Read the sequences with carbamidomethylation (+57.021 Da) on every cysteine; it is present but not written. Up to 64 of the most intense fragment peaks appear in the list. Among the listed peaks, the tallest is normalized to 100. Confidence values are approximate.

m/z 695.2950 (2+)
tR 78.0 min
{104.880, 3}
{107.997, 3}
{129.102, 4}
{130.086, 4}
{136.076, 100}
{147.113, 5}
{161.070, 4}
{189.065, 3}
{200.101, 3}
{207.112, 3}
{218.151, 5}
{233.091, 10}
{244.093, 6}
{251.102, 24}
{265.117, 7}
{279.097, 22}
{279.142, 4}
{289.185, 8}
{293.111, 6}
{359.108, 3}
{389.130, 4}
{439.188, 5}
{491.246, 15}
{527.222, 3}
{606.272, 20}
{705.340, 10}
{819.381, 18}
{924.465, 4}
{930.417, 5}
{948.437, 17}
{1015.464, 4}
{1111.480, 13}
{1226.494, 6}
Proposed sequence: YDYENVDSDAAK
Assignment confidence: almost certain, 99%
Next best: none in contention
PTMs: none
Chemical formula: C59H84N14O25
Monoisotopic mass: 1388.5732 Da
Precursor error: +1.6 ppm
Cleavages seen: 9 of 11
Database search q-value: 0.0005
From protein: phosphoglucomutase (alpha-D-glucose-1,6-bisphosphate-dependent) (LOC112277516, A9T5H0)
Residues: 446-457
Species: Physcomitrium patens
Observed mass: 1388.575 Da
Residues the ladder does not order: Y1-D2, S8-D9
Peak labels: 147.113 -> y1; 218.151 -> y2; 289.185 -> y3; 491.246 -> y5; 606.272 -> y6; 705.340 -> y7; 819.381 -> y8; 948.437 -> y9; 1111.480 -> y10; 279.097 -> b2; 129.102 -> y1-18; 130.086 -> y1-17; 930.417 -> y9-18; 251.102 -> a2; 244.093 -> internal EN; 265.117 -> internal YE-28; 293.111 -> internal YE; 389.130 -> internal DSDA; 136.076 -> imm Y

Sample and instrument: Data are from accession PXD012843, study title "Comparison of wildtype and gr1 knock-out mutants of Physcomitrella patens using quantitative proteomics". The sample material stems from Physcomitrium patens. Sample details: material: protonema; treatment: high light; time: 1 h; mixed genotypes: wild type background (plastid roGFP2 sensor line) and gr1 knockout. Digestion was done with trypsin. Fragmentation was carried out by HCD, with Q Exactive as the instrument.